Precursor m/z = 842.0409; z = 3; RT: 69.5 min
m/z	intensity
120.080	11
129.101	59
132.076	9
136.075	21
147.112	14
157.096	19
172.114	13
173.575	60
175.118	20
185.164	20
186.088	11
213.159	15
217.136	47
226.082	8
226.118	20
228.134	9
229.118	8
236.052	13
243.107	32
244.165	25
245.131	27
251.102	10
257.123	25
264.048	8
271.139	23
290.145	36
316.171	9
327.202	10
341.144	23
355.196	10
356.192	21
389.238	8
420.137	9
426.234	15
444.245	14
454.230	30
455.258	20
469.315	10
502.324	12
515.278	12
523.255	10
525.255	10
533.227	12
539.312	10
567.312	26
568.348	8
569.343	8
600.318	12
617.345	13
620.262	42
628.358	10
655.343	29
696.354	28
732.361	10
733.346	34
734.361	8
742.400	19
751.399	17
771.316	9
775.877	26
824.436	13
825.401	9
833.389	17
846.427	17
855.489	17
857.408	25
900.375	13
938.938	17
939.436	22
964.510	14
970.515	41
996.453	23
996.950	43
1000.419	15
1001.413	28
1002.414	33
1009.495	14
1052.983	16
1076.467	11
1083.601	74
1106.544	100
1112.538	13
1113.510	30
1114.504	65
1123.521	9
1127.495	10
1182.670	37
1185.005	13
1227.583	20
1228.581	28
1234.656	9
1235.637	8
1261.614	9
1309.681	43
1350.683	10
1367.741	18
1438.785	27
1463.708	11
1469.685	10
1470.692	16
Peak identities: y1+ +R 175.118 | y2+ +D 290.145 | y6+ 620.262 | y7+ +I 733.346 | y8+ +L 846.427 | y9+ +Y 1009.495 | y10+ +P 1106.544 | y11+ +K 1234.656 | y14+ +GGD 1463.708 | y14++ 732.361 | y15++ +S 775.877 | y16++ +Y 857.408 | y17++ +Y 938.938 | y19++ +ID 1052.983 | y20++ +C(mmts) 1127.495 | b2+ +GV 157.096 | b3+ +N 271.139 | b4+ +C(mmts) 420.137 | b5+ +I 533.227 | b18++ 996.453 | a2+ 129.101 | immonium Y 136.075 | y17++ 13C 939.436 | b18++ 13C 996.950
Leading candidate: GVNC(mmts)IDYYSGGDKPYLISGADDR (99%)
PTMs: methylthio (MMTS) blocking on C4
Chemical formula: C108H162N28O38S2
Share of listed intensity explained: 30%
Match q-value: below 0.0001
Protein match: Coatomer subunit beta' (Copb2, O55029)
Measured neutral mass: 2523.101 Da
Stretches of unproven order: G1-V2, G10-D12, G19-D21
Probable second peptide in the scan: MIAGQVLDINLAAEPK/2 at m/z 841.96, with y1+ 147.112 | y2+ 244.165 | b2+ 245.131 | b3+ 316.171 | y4+ 444.245 | y5+ 515.278 | b6+ 600.318 | y8+ 855.489 | y9+ 970.515 | y10+ 1083.601 | y11+ 1182.670 | y14+ 1438.785

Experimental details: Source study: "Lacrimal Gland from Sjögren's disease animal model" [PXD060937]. The biological source of the sample is Mus musculus. Recorded for this sample: material: lacrimal gland; strain: NOR/LtJ (NOD-derived); health: Sjögren's disease model (dry eye); time: 38 weeks of age; extract: urea lysate, S-Trap tryptic digest. Proteins were subjected to digestion with trypsin. Instrument = Orbitrap Fusion ETD; fragmentation = HCD.